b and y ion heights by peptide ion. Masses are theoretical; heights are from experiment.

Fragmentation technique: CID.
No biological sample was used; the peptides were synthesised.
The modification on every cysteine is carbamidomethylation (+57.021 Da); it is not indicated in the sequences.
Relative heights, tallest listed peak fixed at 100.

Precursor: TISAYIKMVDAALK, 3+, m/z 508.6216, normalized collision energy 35
215.139 11 b2+
402.271 2 y4+
494.797 2 y9++
517.298 2 y5+
576.328 3 y10++
611.847 3 y11++
616.366 1 y6+
655.363 100 y12++
711.905 1 y13++
747.407 2 y7+
908.491 1 b8+

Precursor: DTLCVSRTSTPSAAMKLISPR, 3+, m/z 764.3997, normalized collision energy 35
272.172 6 y2+
330.166 2 b3+
357.237 15 y6++
359.204 17 y3+
416.703 2 b7++
422.757 3 y7++
458.276 7 y8++
472.288 36 y4+
490.197 4 b4+
493.794 5 y9++
510.743 2 b9++
537.310 7 y10++
561.266 3 b10++
585.372 100 y5+
589.265 4 b5+
609.793 2 b11++
636.361 10 y12++
653.309 2 b12++
676.297 3 b6+
679.877 11 y13++
688.827 9 b13++
713.467 44 y6+
724.346 12 b14++
730.401 8 y14++
789.866 4 b15++
808.451 8 y15++
832.398 7 b7+
844.507 33 y7+
851.967 26 y16++
853.914 8 b16++
901.501 43 y17++
910.456 29 b17++
915.544 23 y8+
933.446 6 b8+
966.998 6 b18++
981.517 39 y18++
986.582 10 y9+
1010.514 5 b19++
1020.478 10 b9+
1038.059 4 y19++
1059.040 1 b20++
1073.614 9 y10+
1088.583 3 y20++
1121.526 38 b10+
1170.666 16 y11+
1305.610 2 b12+
1376.647 4 b13+
1447.685 7 b14+
1578.725 6 b15+

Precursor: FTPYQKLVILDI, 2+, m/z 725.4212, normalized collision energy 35
247.129 3 y2+
249.123 2 b2+
360.213 5 y3+
473.297 6 y4+
489.276 1 b8++
509.239 2 b4+
545.818 9 b9++
552.837 4 y9++
572.365 2 y5+
601.363 100 y10++
602.360 22 b10++
637.298 5 b5+
651.887 5 y11++
659.874 37 b11++
685.449 3 y6+
765.393 2 b6+
813.544 3 y7+
878.477 3 b7+
941.603 3 y8+
977.545 15 b8+
1090.630 17 b9+
1104.666 1 y9+
1201.719 8 y10+
1203.714 7 b10+
1318.741 1 b11+

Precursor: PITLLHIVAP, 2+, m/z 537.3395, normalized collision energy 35
211.144 17 b2+
286.176 22 y3+
312.192 9 b3+
394.755 13 b7++
399.260 4 y4+
425.276 9 b4+
479.808 9 b9++
488.813 13 y9++
649.403 22 y6+
675.419 17 b6+
762.487 13 y7+
788.503 57 b7+
863.535 100 y8+

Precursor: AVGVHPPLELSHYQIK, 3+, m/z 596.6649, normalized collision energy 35
171.113 1 b2+
228.134 5 b3+
260.197 4 y2+
276.163 3 y4++
327.203 4 b4+
344.692 7 y5++
388.255 8 y3+
444.751 12 y7++
450.751 2 b9++
464.262 16 b5+
507.293 3 b10++
509.272 2 y8++
550.809 3 b11++
551.319 12 y4+
561.314 7 b6+
565.814 3 y9++
614.340 2 y10++
619.338 4 b12++
658.367 2 b7+
662.867 100 y11++
688.378 15 y5+
700.870 3 b13++
731.396 72 y12++
764.899 17 b14++
771.451 5 b8+
775.410 11 y6+
780.930 4 y13++
809.441 74 y14++
821.441 20 b15++
858.975 2 y15++
888.494 4 y7+
900.494 11 b9+
1013.578 3 b10+
1100.610 2 b11+
1227.673 2 y10+
1324.726 2 y11+

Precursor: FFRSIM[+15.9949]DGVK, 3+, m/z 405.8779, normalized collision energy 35
147.113 4 y1+
226.126 2 b3++
283.136 5 y5++
295.144 6 b2+
303.203 16 y3+
326.184 5 b5++
339.678 4 y6++
383.194 3 y7++
399.702 26 b6++
418.230 11 y4+
451.245 2 b3+
457.215 8 b7++
461.245 76 y8++
485.726 3 b8++
534.779 100 y9++
538.277 2 b4+
565.265 20 y5+
651.361 6 b5+
970.445 1 b8+

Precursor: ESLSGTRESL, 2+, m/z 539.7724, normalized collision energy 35
217.082 7 b2+
219.134 22 y2+
330.166 14 b3+
348.177 9 y3+
366.188 11 b7++
375.193 16 y7++
417.198 13 b4+
430.709 4 b8++
431.735 34 y8++
474.219 33 b5+
475.251 13 y9++
504.278 45 y4+
575.267 3 b6+
605.325 28 y5+
662.347 100 y6+
731.368 21 b7+
749.379 97 y7+
860.411 13 b8+
862.463 13 y8+
947.443 5 b9+

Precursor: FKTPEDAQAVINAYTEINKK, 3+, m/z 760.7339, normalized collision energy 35
276.171 7 b2+
377.218 5 b3+
502.335 2 y4+
540.788 2 y9++
597.330 3 y10++
631.377 2 y5+
646.864 2 y11++
682.383 2 y12++
693.357 2 b13++
718.341 2 b6+
732.425 8 y6+
746.412 2 y13++
781.930 3 y14++
825.412 1 b15++
839.444 3 y15++
895.488 5 y7+
903.965 3 y16++
952.492 100 y17++
966.525 3 y8+
988.473 1 b9+
1003.015 48 y18++
1003.497 52 b18++
1067.544 2 b19++
1080.568 6 y9+
1087.542 2 b10+
1193.652 4 y10+
1292.721 1 y11+

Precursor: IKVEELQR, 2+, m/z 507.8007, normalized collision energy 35
175.119 3 y1+
242.186 19 b2+
303.178 3 y2+
341.255 11 b3+
416.262 6 y3+
451.259 27 y7++
470.297 4 b4+
545.304 10 y4+
599.340 3 b5+
674.347 37 y5+
712.424 2 b6+
773.415 100 y6+
840.483 3 b7+
901.510 1 y7+

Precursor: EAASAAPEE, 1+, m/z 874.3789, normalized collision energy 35
272.124 2 b3+
277.103 3 y2+
359.156 2 b4+
374.156 100 y3+
430.193 5 b5+
445.193 40 y4+
501.230 72 b6+
516.230 11 y5+
598.283 4 b7+
603.262 11 y6+
674.299 11 y7+
727.326 18 b8+
745.336 2 y8+

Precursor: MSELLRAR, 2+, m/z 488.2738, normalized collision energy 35
175.119 30 y1+
219.080 11 b2+
246.156 22 y2+
258.174 5 y4++
314.716 100 y5++
348.122 21 b3+
365.699 4 b6++
379.238 29 y6++
401.218 6 b7++
402.257 17 y3+
422.754 59 y7++
461.206 21 b4+
515.341 19 y4+
574.291 5 b5+
628.425 11 y5+
730.392 29 b6+
757.468 9 y6+
801.429 38 b7+
844.500 13 y7+

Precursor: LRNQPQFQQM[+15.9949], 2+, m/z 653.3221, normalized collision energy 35
270.192 5 b2+
294.112 8 y2+
384.235 6 b3+
422.170 6 y3+
506.770 5 b8++
512.294 100 b4+
569.239 16 y4+
570.799 37 b9++
596.780 2 y9++
609.347 5 b5+
697.297 2 y5+
737.405 25 b6+
794.350 83 y6+
884.474 25 b7+
922.409 3 y7+
1012.532 26 b8+
1036.452 8 y8+
1140.591 10 b9+